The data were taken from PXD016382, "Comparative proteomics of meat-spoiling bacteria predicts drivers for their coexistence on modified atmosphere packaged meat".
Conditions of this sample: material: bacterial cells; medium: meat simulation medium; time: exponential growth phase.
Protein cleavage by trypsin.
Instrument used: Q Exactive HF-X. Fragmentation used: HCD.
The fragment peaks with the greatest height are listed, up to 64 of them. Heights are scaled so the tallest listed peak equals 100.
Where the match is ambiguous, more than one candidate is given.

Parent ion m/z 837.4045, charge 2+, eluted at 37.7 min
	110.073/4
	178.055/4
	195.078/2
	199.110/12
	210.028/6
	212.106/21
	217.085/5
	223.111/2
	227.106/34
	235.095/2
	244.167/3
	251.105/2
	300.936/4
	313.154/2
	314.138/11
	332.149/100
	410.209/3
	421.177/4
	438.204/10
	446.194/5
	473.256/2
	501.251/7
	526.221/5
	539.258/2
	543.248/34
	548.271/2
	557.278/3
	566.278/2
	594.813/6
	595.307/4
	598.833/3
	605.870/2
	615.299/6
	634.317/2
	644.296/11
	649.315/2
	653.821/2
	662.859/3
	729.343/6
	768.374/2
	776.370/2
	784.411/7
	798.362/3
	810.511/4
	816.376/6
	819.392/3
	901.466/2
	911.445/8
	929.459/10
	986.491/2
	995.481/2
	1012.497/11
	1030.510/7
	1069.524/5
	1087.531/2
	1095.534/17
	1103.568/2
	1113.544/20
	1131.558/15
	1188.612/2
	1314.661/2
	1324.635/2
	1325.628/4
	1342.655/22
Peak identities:
y3: 332.149
PE internal: 227.106
y5: 543.248
b12: 1342.655
PN internal: 212.106
b10-18: 1113.544
b10: 1131.558
TP internal: 199.110
y3-18: 314.138
b9-18: 1012.497
y6: 644.296
b8: 929.459
PNPE internal: 438.204
b8-18: 911.445
b9: 1030.510
b4: 501.251
b5: 615.299
b7: 816.376
b6: 729.343
y5-17: 526.221
y4: 446.194
y2-18: 217.085
b12-17: 1325.628
immonium H: 110.073
b7-18: 798.362
b10-18^2: 557.278
TPNP internal: 410.209
a4: 473.256
y2: 235.095
a8: 901.466
b14-17^2: 776.370
a2: 223.111
a12: 1314.661
b12-18: 1324.635
b2: 251.105
TPN internal: 313.154
a10: 1103.568
b10^2: 566.278
Best match: SYIHNNSLTTPNPES
Conf.: almost certain
PTMs: none
Elemental formula: C71H108N20O27
Bonds covered: 11 of 14
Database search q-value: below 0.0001
Residues the ladder does not order: S1-Y2, I3-H4, E14-S15